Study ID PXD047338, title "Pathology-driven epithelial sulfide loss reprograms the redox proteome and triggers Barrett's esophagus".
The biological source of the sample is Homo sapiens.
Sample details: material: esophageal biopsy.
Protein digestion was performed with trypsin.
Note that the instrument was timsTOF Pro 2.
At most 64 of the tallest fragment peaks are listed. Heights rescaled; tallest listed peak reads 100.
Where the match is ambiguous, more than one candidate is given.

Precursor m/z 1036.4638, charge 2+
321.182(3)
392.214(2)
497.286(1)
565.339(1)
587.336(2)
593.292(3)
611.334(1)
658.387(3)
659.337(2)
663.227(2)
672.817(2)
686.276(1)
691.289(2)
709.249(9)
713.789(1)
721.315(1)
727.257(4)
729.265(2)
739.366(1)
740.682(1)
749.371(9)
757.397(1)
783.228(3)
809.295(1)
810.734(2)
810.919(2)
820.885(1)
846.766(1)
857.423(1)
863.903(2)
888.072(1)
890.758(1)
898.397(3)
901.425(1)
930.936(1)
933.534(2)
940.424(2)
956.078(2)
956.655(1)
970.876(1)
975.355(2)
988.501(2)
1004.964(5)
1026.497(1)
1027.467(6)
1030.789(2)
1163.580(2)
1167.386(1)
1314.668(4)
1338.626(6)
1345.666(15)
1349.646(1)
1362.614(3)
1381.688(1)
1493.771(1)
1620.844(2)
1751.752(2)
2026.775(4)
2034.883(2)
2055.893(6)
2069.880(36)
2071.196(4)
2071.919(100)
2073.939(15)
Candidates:
1) M(ox)EDTSFPSGGNAIGVNSASSK 0.90
Monoisotopic mass: 2070.9164 Da; Intensity explained: 49%; Protein: Protein enabled homolog (ENAH, Q8N8S7); Location: 407-427; Protein's organism: Homo sapiens; Precursor neutral mass: 2070.913 Da; Residues whose order the peaks leave open: M1-F6, P7-I13, G14-V15, N16-S17, S19-K21
Marked peaks: 2071.919: parent, 1345.666: y_15, 749.371: y_8, 709.249: b_6-H2O, 1027.467: parent-H2O++, 727.257: b_6, 593.292: y_6, 321.182: y_3, 1751.752: b_18, 392.214: y_4